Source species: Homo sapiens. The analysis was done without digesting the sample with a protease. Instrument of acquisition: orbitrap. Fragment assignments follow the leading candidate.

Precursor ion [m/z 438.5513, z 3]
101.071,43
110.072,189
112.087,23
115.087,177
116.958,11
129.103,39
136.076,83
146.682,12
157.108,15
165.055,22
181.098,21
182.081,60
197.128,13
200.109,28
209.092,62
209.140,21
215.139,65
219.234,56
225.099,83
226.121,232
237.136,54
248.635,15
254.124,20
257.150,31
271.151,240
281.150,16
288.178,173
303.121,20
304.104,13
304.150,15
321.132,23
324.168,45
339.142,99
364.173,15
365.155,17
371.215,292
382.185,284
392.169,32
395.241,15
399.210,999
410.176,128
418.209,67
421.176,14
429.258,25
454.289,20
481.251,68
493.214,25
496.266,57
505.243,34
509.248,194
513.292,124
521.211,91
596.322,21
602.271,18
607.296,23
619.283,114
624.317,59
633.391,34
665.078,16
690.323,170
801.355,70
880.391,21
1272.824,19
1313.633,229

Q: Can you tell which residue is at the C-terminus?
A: That is tyrosine (Y).

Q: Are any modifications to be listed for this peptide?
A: Modifications to report: none.

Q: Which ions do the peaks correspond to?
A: immonium Q (101.071), immonium H (110.072), immonium R-NH3 (112.087), immonium Y (136.076), y1+ (182.081), b3++ (200.109), int(HV-CO) (209.140), int(SH) (225.099), int(QP) (226.121), int(HV) (237.136), b4++ (248.635), b2-NH3+ (254.124), b2+ (271.151), y2+ (281.150), b5-NH3++ (304.150), int(NSH-H2O) (321.132), int(SHV) (324.168), int(NSH) (339.142), a3+ (371.215), b3-NH3+ (382.185), b3+ (399.210), int(ANSH) (410.176), y3+ (418.209), b4+ (496.266), y4+ (505.243), a5+ (596.322), b5-NH3+ (607.296), y5+ (619.283), b5+ (624.317), y6+ (690.323), y7-NH3+ (801.355), precursor+ (1313.633)

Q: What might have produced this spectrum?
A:
1. RNQPQANSHVY 99%